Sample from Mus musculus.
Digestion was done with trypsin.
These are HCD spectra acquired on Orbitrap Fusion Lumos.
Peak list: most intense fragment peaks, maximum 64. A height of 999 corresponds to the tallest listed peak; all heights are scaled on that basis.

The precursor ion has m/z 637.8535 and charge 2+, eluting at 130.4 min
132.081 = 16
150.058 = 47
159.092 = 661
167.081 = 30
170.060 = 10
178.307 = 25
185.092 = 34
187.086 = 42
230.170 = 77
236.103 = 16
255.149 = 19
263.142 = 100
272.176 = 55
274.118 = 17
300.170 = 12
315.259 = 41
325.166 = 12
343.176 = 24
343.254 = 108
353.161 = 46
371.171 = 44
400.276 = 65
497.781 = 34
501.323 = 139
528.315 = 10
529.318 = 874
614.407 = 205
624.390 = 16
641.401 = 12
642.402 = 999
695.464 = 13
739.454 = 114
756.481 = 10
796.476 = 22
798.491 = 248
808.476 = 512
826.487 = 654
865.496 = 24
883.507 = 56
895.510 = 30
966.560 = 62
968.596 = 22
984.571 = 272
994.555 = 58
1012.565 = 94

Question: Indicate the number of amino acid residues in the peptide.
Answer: It contains 9 residues.

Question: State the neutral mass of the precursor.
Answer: It comes to 1273.692 Da, via (m/z − 1.00728) × 2.

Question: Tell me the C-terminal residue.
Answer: That is methionine (M).

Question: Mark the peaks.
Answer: 150.058 (y1) | 263.142 (y2) | 343.254 (b1) | 400.276 (b2) | 529.318 (b3) | 642.402 (b4) | 739.454 (b5) | 826.487 (b6) | 1012.565 (b7) | 624.390 (b4-H2O) | 808.476 (b6-H2O) | 994.555 (b7-H2O) | 315.259 (a1) | 501.323 (a3) | 614.407 (a4) | 798.491 (a6) | 984.571 (a7) | 167.081 (internal PS-H2O) | 185.092 (internal PS) | 272.176 (internal WI-CO) | 274.118 (internal SW) | 300.170 (internal WI) | 353.161 (internal PSW-H2O) | 371.171 (internal PSW) | 159.092 (imm(W)) | 230.170 (whole tag)

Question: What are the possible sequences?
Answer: (tmt)-LGELPSWIM
ID confidence: 99%

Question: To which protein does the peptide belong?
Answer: ATP synthase F(0) complex subunit f, mitochondrial (Atp5mf, P56135), residues 17 to 25.

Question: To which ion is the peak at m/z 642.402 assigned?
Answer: The ion b4 gives the peak at m/z 642.402; it corresponds to the first 4 residues (LGEL), charge 1+.

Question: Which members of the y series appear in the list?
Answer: y1 and y2.

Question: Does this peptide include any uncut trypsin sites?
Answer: It has none.